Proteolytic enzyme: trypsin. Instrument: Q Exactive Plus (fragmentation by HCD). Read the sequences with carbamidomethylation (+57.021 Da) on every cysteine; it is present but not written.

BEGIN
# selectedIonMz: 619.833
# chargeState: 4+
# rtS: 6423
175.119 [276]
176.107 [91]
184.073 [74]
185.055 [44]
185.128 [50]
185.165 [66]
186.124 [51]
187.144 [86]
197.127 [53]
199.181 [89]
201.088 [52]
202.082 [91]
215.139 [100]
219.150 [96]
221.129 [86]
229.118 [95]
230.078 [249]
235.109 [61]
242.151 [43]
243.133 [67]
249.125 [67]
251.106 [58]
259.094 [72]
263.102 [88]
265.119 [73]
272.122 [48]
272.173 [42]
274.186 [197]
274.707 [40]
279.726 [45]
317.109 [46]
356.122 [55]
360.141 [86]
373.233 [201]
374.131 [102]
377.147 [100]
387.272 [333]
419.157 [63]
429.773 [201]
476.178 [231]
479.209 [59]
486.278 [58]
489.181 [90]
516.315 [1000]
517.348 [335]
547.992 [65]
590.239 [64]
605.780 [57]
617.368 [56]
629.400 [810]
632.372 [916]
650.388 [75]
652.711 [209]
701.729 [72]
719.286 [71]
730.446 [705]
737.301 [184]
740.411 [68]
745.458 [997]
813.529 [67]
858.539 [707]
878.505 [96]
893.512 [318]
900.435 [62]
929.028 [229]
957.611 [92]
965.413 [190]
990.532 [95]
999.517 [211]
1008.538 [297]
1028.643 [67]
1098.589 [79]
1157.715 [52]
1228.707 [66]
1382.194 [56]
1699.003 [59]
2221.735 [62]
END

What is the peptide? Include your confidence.
GSNDFVTNVDKAAEAVIIDTIRK (prob. 0.99)

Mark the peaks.
272.122  int. AAE
317.109  int. SND
356.122  b(4)-H2O
373.233  y(6)²⁺
374.131  b(4)
377.147  int. NDF
429.773  y(7)²⁺
517.348  y(4)
547.992  y(15)³⁺
632.372  y(5)
650.388  y(12)²⁺
652.711  y(18)³⁺
701.729  y(19)³⁺
745.458  y(6)
858.539  y(7)
878.505  y(16)²⁺
929.028  y(17)²⁺
957.611  y(8)
1028.643  y(9)
Probably co-isolated: FTTEEEIDYTIELVR, 3+, precursor 619.98. Ions: y(1) 175.119, b(2) 249.125, y(2) 274.186, y(3) 387.272, y(4) 516.315, y(5) 629.400, y(6) 730.446, b(6) 737.301, y(7) 893.512, b(8) 965.413, y(8) 1008.538